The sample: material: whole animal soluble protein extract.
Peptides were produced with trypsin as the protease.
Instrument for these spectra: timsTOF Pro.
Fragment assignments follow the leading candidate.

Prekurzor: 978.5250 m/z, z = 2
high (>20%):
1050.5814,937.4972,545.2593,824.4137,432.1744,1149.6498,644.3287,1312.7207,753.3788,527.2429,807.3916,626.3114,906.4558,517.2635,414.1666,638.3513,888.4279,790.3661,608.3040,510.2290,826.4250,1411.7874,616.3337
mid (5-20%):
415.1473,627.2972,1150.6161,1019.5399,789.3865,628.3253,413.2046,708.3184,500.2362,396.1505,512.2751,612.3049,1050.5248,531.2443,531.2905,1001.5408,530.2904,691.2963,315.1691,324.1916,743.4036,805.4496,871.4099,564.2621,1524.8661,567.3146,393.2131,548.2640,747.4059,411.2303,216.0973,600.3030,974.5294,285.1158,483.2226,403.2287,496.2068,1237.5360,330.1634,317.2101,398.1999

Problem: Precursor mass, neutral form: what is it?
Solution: 1955.035 Da, i.e. (m/z − 1.00728) × 2.

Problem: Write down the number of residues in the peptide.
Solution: Length: 18 residues.

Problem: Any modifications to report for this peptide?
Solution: No modifications to list.

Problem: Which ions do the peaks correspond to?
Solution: 567.3146: y5 | 638.3513: y6 | 753.3788: y7 | 824.4137: y8 | 937.4972: y9 | 1050.5814: y10 | 1149.6498: y11 | 1312.7207: y12 | 1411.7874: y13 | 1524.8661: y14 | 216.0973: b2 | 432.1744: b4 | 545.2593: b5 | 644.3287: b6 | 807.3916: b7 | 906.4558: b8 | 1019.5399: b9 | 285.1158: b3-H2O | 414.1666: b4-H2O | 415.1473: b4-NH3 | 527.2429: b5-H2O | 626.3114: b6-H2O | 627.2972: b6-NH3 | 789.3865: b7-H2O | 790.3661: b7-NH3 | 1001.5408: b9-H2O | 517.2635: a5 | 616.3337: a6 | 330.1634: internal SEL

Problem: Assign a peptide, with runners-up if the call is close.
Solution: NTSELVYVIIADAYSAVK (very high)